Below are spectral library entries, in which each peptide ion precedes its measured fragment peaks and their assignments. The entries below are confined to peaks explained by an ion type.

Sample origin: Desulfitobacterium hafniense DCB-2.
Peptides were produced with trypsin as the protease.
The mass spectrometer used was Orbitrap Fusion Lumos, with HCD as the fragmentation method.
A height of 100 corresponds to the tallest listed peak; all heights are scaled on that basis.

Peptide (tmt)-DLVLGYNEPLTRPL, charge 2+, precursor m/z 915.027
136.08	25	immonium Y
211.14	12	y2-H2O
229.16	23	y2
230.17	100	tag ion
244.09	13	int. NE
345.20	95	b1
368.23	15	y3-NH3
430.29	16	a2
458.28	72	b2
529.36	15	a3
557.35	72	b3
670.44	26	b4
696.44	40	y6
727.46	30	b5
1004.57	12	b7
1005.57	13	b7+i
1133.60	18	b8
1134.61	21	b8+i
1159.61	26	y10
1160.62	34	y10+i
1272.69	20	y11
Certainty: very high, 99%

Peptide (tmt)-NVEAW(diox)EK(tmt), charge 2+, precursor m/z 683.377
230.17	100	tag ion
344.21	29	b1
376.28	24	y1
415.29	13	a2
443.28	14	b2
572.33	18	b3
643.36	59	b4
706.36	17	y3-NH3
794.43	11	y4
861.43	12	b5
923.47	11	y5
Certainty: high, 90%

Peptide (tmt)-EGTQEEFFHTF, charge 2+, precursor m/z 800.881
102.06	7	immonium E
110.07	87	immonium H
120.08	45	immonium F
230.17	26	tag ion
239.11	18	int. HT
285.14	14	int. FH
331.22	9	a1
359.21	12	b1
386.18	21	y3-H2O
404.19	4	y3
416.24	6	b2
489.29	4	a3
517.28	14	b3
617.35	6	a4
645.34	26	b4
746.39	12	a5
774.39	43	b5
875.43	29	a6
885.42	4	b6-H2O
903.43	100	b6
1022.50	28	a7
1050.50	49	b7
1169.57	15	a8
1197.57	16	b8
Certainty: very high, 99%

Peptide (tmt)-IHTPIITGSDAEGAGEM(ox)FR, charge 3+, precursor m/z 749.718
175.12	18	y1
183.15	51	int. PI-CO
211.14	21	int. PI
230.17	28	tag ion
240.66	17	b2²⁺
282.18	18	b3-H2O²⁺
291.19	29	b3²⁺
315.26	21	a1
330.71	27	b4-H2O²⁺
339.71	24	b4²⁺
343.26	42	b1
387.25	17	b5-H2O²⁺
396.25	57	b5²⁺
405.23	18	y3-CH4SO
480.32	67	b2
553.37	16	a3
563.35	27	b3-H2O
581.36	100	b3
591.29	24	y5-CH4SO
655.29	17	y5
662.33	15	y6-CH4SO
719.35	81	y7-CH4SO
763.51	19	a5
783.35	30	y7
791.50	51	b5
848.39	37	y8-CH4SO
904.59	20	b6
919.43	54	y9-CH4SO
983.43	13	y9
1034.46	25	y10-CH4SO
1121.49	22	y11-CH4SO
1178.51	45	y12-CH4SO
1279.56	47	y13-CH4SO
Certainty: very high, 99%

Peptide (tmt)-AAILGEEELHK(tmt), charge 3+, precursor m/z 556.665
102.06	27	immonium E
110.07	38	immonium H
159.08	4	int. GE-CO
187.07	15	int. GE
230.17	48	tag ion
241.08	7	int. EE-H2O
251.15	5	int. LH
257.17	67	y2²⁺
259.09	11	int. EE
273.21	6	a1
301.21	15	b1
313.71	10	y3²⁺
316.12	5	int. GEE
344.25	6	a2
369.23	5	y4-H2O²⁺
372.25	45	b2
376.28	100	y1
433.75	4	y5-H2O²⁺
457.34	12	a3
485.33	78	b3
513.34	92	y2
598.42	44	b4
626.42	23	y3
655.44	46	b5
755.47	9	y4
756.48	13	a6
784.48	50	b6
884.51	5	y5
885.52	9	a7
913.52	36	b7
1014.57	11	a8
1042.57	38	b8
1070.57	8	y7
1155.65	7	b9
1156.65	8	b9+i
Certainty: very high, 99%

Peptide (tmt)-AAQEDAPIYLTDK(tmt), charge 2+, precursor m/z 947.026
136.08	3	immonium Y
183.15	7	int. PI-CO
211.15	7	int. PI
230.17	63	tag ion
273.21	15	a1
301.21	27	b1
344.25	9	a2
372.25	23	b2
374.21	8	int. PIY
376.28	48	y1
472.31	8	a3
491.31	11	y2
500.31	22	b3
592.35	19	y3
601.36	8	a4
629.35	15	b4
705.44	15	y4
727.35	4	b5-NH3
744.38	100	b5
787.42	8	a6
815.42	40	b6
868.50	19	y5
912.47	14	b7
981.59	3	y6
997.56	8	a8
1025.55	17	b8
1078.64	21	y7
1149.68	13	y8
1160.62	5	a9
1188.62	10	b9
1264.71	3	y9
1301.70	4	b10
1393.75	2	y10
1517.78	3	b12
Certainty: very high, 99%